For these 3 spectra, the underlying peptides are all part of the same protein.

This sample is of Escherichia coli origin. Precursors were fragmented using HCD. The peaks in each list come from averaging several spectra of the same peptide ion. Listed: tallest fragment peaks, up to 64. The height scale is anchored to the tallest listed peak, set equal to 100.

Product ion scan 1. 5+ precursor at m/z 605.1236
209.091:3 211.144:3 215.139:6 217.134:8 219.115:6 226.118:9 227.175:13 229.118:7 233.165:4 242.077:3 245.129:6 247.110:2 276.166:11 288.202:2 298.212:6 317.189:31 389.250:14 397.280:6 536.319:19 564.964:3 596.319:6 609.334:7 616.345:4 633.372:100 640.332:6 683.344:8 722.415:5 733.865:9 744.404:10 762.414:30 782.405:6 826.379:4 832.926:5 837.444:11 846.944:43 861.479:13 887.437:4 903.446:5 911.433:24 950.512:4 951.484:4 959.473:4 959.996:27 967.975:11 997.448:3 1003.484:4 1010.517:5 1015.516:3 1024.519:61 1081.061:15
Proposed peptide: IIAVIHSEKERESAEPEELVEPFLTR
Est. probability: 99%
Assigned peaks:
209.091 3 ?
211.144 3 ?
215.139 6 int. LT
217.134 8 int. PF-CO
219.115 6 ?
226.118 9 ?
227.175 13 b2
229.118 7 int. VE
233.165 4 ?
242.077 3 ?
245.129 6 int. PF
247.110 2 ?
276.166 11 y2
288.202 2 ?
298.212 6 b3
317.189 31 y5 2+
389.250 14 y3
397.280 6 b4
536.319 19 y4
564.964 3 b15 3+
596.319 6 ?
609.334 7 ?
616.345 4 y5-NH3
633.372 100 y5
640.332 6 b17 3+
683.344 8 b18 3+
722.415 5 ?
733.865 9 ?
744.404 10 y6-H2O
762.414 30 y6
782.405 6 ?
826.379 4 ?
832.926 5 ?
837.444 11 ?
846.944 43 b15 2+
861.479 13 y7
887.437 4 ?
903.446 5 ?
911.433 24 ?
950.512 4 ?
951.484 4 y16 2+
959.473 4 ?
959.996 27 b17 2+
967.975 11 ?
997.448 3 ?
1003.484 4 ?
1010.517 5 ?
1015.516 3 b18-H2O 2+
1024.519 61 b18 2+
1081.061 15 b19 2+

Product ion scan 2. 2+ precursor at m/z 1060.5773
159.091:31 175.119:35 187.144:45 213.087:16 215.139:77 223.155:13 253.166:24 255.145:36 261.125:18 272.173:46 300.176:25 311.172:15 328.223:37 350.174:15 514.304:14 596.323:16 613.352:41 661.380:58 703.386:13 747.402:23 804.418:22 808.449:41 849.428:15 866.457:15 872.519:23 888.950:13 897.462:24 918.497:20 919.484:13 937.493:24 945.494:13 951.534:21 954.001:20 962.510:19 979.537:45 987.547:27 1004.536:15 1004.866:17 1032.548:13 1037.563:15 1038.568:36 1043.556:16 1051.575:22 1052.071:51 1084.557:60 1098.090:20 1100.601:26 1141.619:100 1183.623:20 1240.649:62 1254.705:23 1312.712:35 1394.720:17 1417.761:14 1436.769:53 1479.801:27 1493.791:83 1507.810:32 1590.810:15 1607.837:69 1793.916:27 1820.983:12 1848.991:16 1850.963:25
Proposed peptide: IRAFTNYLPGFNIPMLPR
Est. probability: 99%
Assigned peaks:
159.091 31 ?
175.119 35 y1
187.144 45 ?
213.087 16 ?
215.139 77 ?
223.155 13 ?
253.166 24 b2-NH3
255.145 36 y2-NH3
261.125 18 ?
272.173 46 y2
300.176 25 ?
311.172 15 ?
328.223 37 ?
350.174 15 ?
514.304 14 ?
596.323 16 y5-NH3
613.352 41 y5
661.380 58 ?
703.386 13 b6
747.402 23 ?
804.418 22 ?
808.449 41 ?
849.428 15 b7-NH3
866.457 15 b7
872.519 23 ?
888.950 13 ?
897.462 24 ?
918.497 20 ?
919.484 13 ?
937.493 24 ?
945.494 13 ?
951.534 21 a8
954.001 20 ?
962.510 19 b8-NH3
979.537 45 b8
987.547 27 y8
1004.536 15 ?
1004.866 17 ?
1032.548 13 ?
1037.563 15 ?
1038.568 36 ?
1043.556 16 ?
1051.575 22 p-H2O 2+
1052.071 51 p-NH3 2+
1084.557 60 ?
1098.090 20 ?
1100.601 26 ?
1141.619 100 y10
1183.623 20 ?
1240.649 62 ?
1254.705 23 y11
1312.712 35 ?
1394.720 17 b12
1417.761 14 y12
1436.769 53 ?
1479.801 27 a13
1493.791 83 ?
1507.810 32 b13
1590.810 15 ?
1607.837 69 ?
1793.916 27 ?
1820.983 12 a16
1848.991 16 b16
1850.963 25 y16

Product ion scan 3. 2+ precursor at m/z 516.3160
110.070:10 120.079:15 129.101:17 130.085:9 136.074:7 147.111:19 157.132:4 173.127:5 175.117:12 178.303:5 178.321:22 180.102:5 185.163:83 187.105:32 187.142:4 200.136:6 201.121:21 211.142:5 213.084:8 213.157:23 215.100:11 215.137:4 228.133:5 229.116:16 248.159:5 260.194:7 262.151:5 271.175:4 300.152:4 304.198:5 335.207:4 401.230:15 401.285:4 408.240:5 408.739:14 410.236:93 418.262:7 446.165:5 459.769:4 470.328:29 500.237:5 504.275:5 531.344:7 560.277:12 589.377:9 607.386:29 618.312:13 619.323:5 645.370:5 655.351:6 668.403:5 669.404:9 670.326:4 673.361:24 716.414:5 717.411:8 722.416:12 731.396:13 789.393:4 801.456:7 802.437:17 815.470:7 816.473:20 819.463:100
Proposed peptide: IVPDHPLLK
Est. probability: 99%
Assigned peaks:
110.070 10 imm(H)
120.079 15 ?
129.101 17 y1-H2O
130.085 9 y1-NH3
136.074 7 ?
147.111 19 y1
157.132 4 ?
173.127 5 ?
175.117 12 ?
178.303 5 ?
178.321 22 ?
180.102 5 ?
185.163 83 a2
187.105 32 ?
187.142 4 ?
200.136 6 ?
201.121 21 ?
211.142 5 int. PL
213.084 8 int. PD
213.157 23 b2
215.100 11 ?
215.137 4 ?
228.133 5 ?
229.116 16 ?
248.159 5 ?
260.194 7 y2
262.151 5 ?
271.175 4 ?
300.152 4 ?
304.198 5 y5 2+
335.207 4 ?
401.230 15 y7-H2O 2+
401.285 4 ?
408.240 5 ?
408.739 14 ?
410.236 93 y7 2+
418.262 7 ?
446.165 5 ?
459.769 4 y8 2+
470.328 29 y4
500.237 5 ?
504.275 5 ?
531.344 7 ?
560.277 12 int. PDHPL
589.377 9 ?
607.386 29 y5
618.312 13 ?
619.323 5 ?
645.370 5 ?
655.351 6 ?
668.403 5 ?
669.404 9 ?
670.326 4 ?
673.361 24 int. PDHPLL
716.414 5 ?
717.411 8 ?
722.416 12 y6
731.396 13 ?
789.393 4 ?
801.456 7 y7-H2O
802.437 17 y7-NH3
815.470 7 ?
816.473 20 ?
819.463 100 y7

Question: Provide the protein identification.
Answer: Exoribonuclease 2 (rnb, P30850).

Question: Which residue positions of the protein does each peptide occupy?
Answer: IIAVIHSEKERESAEPEELVEPFLTR (60-85), IVPDHPLLK (99-107), IRAFTNYLPGFNIPMLPR (247-264).

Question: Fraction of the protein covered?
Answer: Residues covered: 53; residues in the protein: 644; coverage: 8%.